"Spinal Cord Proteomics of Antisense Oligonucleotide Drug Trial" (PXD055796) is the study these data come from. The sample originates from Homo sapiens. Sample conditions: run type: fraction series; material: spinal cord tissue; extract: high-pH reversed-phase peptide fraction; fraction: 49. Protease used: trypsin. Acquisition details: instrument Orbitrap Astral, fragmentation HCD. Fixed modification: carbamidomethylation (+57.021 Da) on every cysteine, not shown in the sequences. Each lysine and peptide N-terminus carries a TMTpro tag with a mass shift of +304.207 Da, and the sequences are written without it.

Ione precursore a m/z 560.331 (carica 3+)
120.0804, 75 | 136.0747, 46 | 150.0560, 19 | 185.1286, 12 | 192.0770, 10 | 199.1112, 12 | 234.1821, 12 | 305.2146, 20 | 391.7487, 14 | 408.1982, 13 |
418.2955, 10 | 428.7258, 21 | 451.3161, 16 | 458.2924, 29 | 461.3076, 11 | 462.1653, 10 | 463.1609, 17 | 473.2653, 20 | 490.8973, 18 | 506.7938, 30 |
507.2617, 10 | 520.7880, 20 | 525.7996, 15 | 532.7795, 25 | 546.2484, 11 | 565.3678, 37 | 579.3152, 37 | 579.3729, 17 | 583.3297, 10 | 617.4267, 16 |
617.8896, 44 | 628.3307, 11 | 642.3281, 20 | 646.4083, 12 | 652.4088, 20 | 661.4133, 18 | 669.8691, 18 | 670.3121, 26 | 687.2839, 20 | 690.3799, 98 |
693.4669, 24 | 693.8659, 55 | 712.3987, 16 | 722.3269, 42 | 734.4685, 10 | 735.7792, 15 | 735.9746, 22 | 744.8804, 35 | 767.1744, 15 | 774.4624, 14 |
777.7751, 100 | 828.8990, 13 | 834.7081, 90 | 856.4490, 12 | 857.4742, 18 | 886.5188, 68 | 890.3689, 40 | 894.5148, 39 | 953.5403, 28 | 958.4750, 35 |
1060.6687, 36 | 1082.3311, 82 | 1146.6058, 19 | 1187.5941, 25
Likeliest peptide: LFPAYGFGAK
P(correct): 0.90
Molecular formula: C70[13C]14H125N13[15N]4O18
Monoisotopic mass: 1677.9740 Da
From protein: Copine-9 (CPNE9, Q8IYJ1)
Protein positions: 349-358
Protein's organism: Homo sapiens
Order not fixed by the main ion series: P3-G6, G8-A9
Annotated peaks:
  120.08 F immonium
  136.07 Y immonium
  565.37 b2
  953.54 b6
  305.21 cleaved tag
  579.37 y3
  451.32 y1
  418.30 b1